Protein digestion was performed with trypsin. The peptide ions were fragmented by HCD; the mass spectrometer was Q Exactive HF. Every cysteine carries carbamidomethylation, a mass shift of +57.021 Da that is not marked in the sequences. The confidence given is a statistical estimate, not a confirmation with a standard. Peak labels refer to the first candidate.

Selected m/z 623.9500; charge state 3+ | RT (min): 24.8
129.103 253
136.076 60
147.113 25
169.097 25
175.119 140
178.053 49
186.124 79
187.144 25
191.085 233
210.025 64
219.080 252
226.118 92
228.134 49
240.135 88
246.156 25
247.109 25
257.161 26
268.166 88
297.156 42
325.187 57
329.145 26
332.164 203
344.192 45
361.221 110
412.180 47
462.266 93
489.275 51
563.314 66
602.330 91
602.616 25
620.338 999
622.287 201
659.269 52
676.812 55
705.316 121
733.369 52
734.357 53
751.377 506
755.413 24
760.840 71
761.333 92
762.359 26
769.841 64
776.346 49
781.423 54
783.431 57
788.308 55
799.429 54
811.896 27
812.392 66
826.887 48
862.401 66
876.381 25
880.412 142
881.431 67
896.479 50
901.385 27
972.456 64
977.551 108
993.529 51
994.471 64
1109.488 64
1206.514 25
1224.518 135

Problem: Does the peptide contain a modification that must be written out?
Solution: Yes. Mods: oxidation on M1.

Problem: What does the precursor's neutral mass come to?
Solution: The expression (m/z − 1.00728) × 3 evaluates to 1868.828 Da.

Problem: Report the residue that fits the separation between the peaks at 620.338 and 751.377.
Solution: Peak-to-peak difference 131.039; matches methionine (M), residue mass 131.040.

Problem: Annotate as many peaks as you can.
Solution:
175.119,y1 +R
361.221,y3 +SV
462.266,y4 +T
563.314,y5 +T
620.338,y6 +G
751.377,y7 +M
880.412,y8 +E
994.471,y9 +N
1109.488,y10 +D
1224.518,y11 +D
676.812,y12 2+ +K
705.316,y13 2+ +G
769.841,y14 2+ +E
219.080,b2 +M[Oxidation]A
332.164,b3 +L
876.381,b8
257.161,y2-NH3
344.192,y3-NH3
602.330,y6-H2O
733.369,y7-H2O
734.357,y7-NH3
862.401,y8-H2O
1206.514,y11-H2O
760.840,y14-H2O 2+
761.333,y14-NH3 2+
268.166,b3-CH4SO
191.085,a2
602.616,precursor-CH4SO 3+
186.124,int(GK)

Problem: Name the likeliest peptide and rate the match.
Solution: M[Oxidation]ALEGKDDNEMGTTSVR
Conf.: confident
Next best: none in contention

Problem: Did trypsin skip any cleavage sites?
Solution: 1, located after K6.

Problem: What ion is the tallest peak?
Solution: Peak m/z 620.338 -> y6: the last 6 residues (GTTSVR), charge 1+.

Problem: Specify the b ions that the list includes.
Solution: b2, b3 and b8.

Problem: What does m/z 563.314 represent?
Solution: The ion at m/z 563.314 is y5, corresponding to the last 5 residues (TTSVR), charge 1+.